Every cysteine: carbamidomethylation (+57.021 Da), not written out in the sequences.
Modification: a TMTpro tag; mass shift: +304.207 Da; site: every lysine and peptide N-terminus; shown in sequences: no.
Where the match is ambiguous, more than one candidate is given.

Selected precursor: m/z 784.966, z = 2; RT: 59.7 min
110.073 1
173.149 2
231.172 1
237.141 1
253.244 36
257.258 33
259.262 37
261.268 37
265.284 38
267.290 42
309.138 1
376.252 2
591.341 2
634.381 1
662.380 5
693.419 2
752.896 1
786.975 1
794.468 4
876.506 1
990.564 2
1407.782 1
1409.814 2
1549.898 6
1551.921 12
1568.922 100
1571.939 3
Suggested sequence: ASQAITNQK (fairly confident)
Modifications: only the fixed ones
Molecular formula: C55[13C]14H119N15[15N]4O21
Organism: Cricetulus griseus
Measured neutral mass: 1567.917 Da
Ion assignments: {"376.252": "b1", "591.341": "b3", "634.381": "a4", "662.380": "b4", "693.419": "y3", "794.468": "y4", "876.506": "b6", "990.564": "b7", "1568.922": "p"}

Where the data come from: Material from Cricetulus griseus was analysed. The proteins were cleaved with trypsin. MS used: timsTOF Pro.